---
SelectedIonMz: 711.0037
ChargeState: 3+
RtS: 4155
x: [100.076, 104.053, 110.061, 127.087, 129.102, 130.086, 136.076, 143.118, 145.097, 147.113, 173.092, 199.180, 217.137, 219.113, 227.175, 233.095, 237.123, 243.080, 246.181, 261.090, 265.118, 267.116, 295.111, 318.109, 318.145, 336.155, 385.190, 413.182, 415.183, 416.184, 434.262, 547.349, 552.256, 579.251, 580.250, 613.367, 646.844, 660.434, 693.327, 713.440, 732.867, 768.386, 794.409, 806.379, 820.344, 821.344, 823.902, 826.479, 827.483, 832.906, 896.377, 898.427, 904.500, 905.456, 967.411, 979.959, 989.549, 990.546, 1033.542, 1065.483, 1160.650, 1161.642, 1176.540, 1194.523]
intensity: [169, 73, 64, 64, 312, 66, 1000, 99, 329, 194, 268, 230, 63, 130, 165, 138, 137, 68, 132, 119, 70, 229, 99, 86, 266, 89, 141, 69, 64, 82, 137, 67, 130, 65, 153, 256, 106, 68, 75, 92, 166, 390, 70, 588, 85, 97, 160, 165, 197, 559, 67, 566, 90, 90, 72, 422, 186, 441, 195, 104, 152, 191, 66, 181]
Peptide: ATYMEAGDMKEEDIISTVK
ID confidence: 99%
Also possible: none
PTMs: none | Molecular formula: C90H147N21O34S2 | Calculated monoisotopic mass: 2129.9861 Da | Order not shown by the fragments: A1-T2, G7-D8, E12-D13, S16-T17
Peak assignments: y1 (147.11) | y2 (246.18) | y4 (434.26) | y5 (547.35) | y6 (660.43) | y8 (904.50) | y9 (1033.54) | y10 (1161.64) | y11^2 (646.84) | y13^2 (732.87) | y14^2 (768.39) | y15^2 (832.91) | y16^2 (898.43) | y17^2 (979.96) | b2 (173.09) | b3 (336.16) | y1-18 (129.10) | y1-17 (130.09) | y15-18^2 (823.90) | b3-18 (318.15) | a2 (145.10) | internal II-28 (199.18) | internal II (227.18) | internal TY-28 (237.12) | internal TY (265.12) | internal YM-28 (267.12) | internal YM (295.11) | immonium M (104.05) | immonium Y (136.08)
Probable second peptide in the scan: EMGIYNVGGPGVVK, charge 2, m/z 710.37; its peaks: b2 (261.09) | b3 (318.11) | y7 (613.37) | y9 (826.48) | y10 (989.55)

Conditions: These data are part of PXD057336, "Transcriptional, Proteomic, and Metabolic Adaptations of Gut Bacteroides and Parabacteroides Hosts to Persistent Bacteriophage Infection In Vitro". Protease: trypsin. Setup: Orbitrap Exploris 480, HCD.